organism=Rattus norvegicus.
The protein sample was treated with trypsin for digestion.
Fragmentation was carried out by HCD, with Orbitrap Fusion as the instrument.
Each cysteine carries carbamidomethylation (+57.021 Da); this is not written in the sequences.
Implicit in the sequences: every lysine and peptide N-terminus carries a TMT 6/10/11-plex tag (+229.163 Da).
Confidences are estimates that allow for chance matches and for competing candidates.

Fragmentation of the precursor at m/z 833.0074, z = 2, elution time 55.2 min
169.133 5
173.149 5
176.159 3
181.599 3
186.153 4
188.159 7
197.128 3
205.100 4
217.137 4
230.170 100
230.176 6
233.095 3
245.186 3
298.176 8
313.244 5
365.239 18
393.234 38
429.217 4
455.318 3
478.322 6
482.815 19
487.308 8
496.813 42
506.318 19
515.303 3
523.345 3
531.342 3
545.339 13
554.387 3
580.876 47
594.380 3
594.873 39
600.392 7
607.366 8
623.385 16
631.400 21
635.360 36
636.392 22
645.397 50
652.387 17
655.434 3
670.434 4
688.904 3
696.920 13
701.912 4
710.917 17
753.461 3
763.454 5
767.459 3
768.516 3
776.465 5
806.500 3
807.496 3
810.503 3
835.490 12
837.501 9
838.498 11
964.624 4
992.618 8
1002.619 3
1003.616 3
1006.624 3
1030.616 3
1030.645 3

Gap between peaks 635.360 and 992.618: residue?
The distance between the peaks is 357.258, which fits the residue mass of lysine (K) with a TMT 6/10/11-plex tag, 357.258.

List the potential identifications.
{"YLEKPVTMLL": "almost certain"}

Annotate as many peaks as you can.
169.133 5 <unassigned>
173.149 5 <unassigned>
176.159 3 <unassigned>
181.599 3 <unassigned>
186.153 4 <unassigned>
188.159 7 <unassigned>
197.128 3 <unassigned>
205.100 4 <unassigned>
217.137 4 <unassigned>
230.170 100 <cleaved tag>
230.176 6 <unassigned>
233.095 3 <unassigned>
245.186 3 <y2+>
298.176 8 <int(PVT)>
313.244 5 <unassigned>
365.239 18 <a1+>
393.234 38 <b1+>
429.217 4 <int(PVTM)>
455.318 3 <unassigned>
478.322 6 <a2+>
482.815 19 <unassigned>
487.308 8 <unassigned>
496.813 42 <unassigned>
506.318 19 <b2+>
515.303 3 <unassigned>
523.345 3 <unassigned>
531.342 3 <unassigned>
545.339 13 <b5++>
554.387 3 <int(KPV)>
580.876 47 <unassigned>
594.380 3 <unassigned>
594.873 39 <b6++>
600.392 7 <int(LEK)>
607.366 8 <a3+>
623.385 16 <unassigned>
631.400 21 <unassigned>
635.360 36 <b3+>
636.392 22 <b7-H2O++>
645.397 50 <b7++>
652.387 17 <unassigned>
655.434 3 <int(KPVT)>
670.434 4 <unassigned>
688.904 3 <unassigned>
696.920 13 <unassigned>
701.912 4 <b8-H2O++>
710.917 17 <b8++>
753.461 3 <unassigned>
763.454 5 <unassigned>
767.459 3 <b9++>
768.516 3 <unassigned>
776.465 5 <unassigned>
806.500 3 <unassigned>
807.496 3 <unassigned>
810.503 3 <unassigned>
835.490 12 <unassigned>
837.501 9 <unassigned>
838.498 11 <unassigned>
964.624 4 <a4+>
992.618 8 <b4+>
1002.619 3 <unassigned>
1003.616 3 <unassigned>
1006.624 3 <unassigned>
1030.616 3 <unassigned>
1030.645 3 <y7+>

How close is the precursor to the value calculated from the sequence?
Expected m/z 833.0067; deviation +0.8 ppm.

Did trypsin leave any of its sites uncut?
Missed sites: 0.

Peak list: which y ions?
y2 and y7.